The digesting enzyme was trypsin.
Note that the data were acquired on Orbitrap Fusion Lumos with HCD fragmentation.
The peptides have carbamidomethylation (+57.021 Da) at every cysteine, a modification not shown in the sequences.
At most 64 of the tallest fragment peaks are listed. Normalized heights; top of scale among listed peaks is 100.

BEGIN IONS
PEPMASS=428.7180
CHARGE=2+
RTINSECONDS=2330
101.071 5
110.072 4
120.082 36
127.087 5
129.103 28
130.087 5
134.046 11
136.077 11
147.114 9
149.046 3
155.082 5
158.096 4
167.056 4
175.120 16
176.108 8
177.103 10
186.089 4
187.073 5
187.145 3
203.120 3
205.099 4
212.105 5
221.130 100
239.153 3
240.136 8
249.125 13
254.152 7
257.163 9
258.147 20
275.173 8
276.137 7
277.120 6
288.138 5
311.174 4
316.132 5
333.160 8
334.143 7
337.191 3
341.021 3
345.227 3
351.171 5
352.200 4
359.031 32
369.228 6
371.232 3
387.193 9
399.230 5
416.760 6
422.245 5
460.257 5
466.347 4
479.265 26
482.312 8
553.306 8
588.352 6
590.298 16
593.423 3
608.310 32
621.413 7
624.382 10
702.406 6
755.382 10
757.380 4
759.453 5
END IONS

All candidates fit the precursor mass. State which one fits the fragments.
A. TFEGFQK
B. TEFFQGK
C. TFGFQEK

A, sequence TFEGFQK. Matches (b and y ions) = 8 for A, 4 for B and 4 for C.

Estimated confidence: confident, 99%
Fragment annotation: 147.11 -> y1 | 275.17 -> y2 | 422.25 -> y3 | 479.27 -> y4 | 240.14 -> y4(2+) | 608.31 -> y5 | 755.38 -> y6 | 249.13 -> b2 | 129.10 -> y1-18 | 130.09 -> y1-17 | 257.16 -> y2-18 | 258.15 -> y2-17 | 590.30 -> y5-18 | 221.13 -> a2 | 177.10 -> internal-GF-28 | 187.07 -> internal-EG | 205.10 -> internal-GF | 276.14 -> internal-FQ | 277.12 -> internal-FE | 316.13 -> internal-FEG-18 | 333.16 -> internal-GFQ | 334.14 -> internal-FEG | 101.07 -> immonium Q | 120.08 -> immonium F